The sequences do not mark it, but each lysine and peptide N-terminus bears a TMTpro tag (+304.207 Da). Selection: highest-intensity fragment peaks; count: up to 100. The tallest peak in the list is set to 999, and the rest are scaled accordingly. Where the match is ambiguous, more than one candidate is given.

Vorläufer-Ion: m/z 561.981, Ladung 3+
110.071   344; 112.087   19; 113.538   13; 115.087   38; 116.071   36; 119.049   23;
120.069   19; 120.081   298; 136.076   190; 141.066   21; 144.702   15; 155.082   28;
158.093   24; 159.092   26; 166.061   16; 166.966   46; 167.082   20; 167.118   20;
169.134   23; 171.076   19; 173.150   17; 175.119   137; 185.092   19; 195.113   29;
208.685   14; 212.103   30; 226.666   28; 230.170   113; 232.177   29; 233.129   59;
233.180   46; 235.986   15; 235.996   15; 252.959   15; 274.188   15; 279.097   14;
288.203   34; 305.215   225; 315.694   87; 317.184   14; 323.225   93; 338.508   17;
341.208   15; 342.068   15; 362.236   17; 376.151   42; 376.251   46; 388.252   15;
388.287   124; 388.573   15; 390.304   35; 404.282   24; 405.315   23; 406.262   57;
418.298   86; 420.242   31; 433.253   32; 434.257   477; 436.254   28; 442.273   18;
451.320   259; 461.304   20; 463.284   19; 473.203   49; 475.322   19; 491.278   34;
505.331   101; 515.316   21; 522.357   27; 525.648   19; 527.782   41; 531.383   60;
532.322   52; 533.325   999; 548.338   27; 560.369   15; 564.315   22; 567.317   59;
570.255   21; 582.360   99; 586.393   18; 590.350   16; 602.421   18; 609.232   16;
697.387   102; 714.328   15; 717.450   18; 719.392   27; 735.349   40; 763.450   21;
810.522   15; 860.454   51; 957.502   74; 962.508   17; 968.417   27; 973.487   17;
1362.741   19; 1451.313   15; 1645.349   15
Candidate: EVPPPYDMK (0.99)
PTMs: only the fixed ones; Formula: C65[13C]14H124N12[15N]4O21S; Monoisotopic mass: 1682.9199 Da; Intensity explained: 49%; Bonds covered: 8 of 8; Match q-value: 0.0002; Species: Homo sapiens
Identified fragments: y1 +K = 451.320, y2 +M = 582.360, y3 +D = 697.387, y4 +Y = 860.454, y5 +P = 957.502, y6²⁺ +P = 527.782, b1 +E = 434.257, b2 +V = 533.325, b2-H2O = 515.316, a1 = 406.262, a2 = 505.331, int. PP-CO = 167.118, int. PP = 195.113, int. YD = 279.097, int. PYD = 376.151, int. PPYD = 473.203, int. PPPYD = 570.255, imm Y = 136.076, intact tag = 305.215

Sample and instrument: The analysed material came from Homo sapiens. The sample: strain: LNCaP; material: nuclear lysate. The digestion used trypsin. How were the spectra acquired? On Orbitrap Exploris 480, using HCD.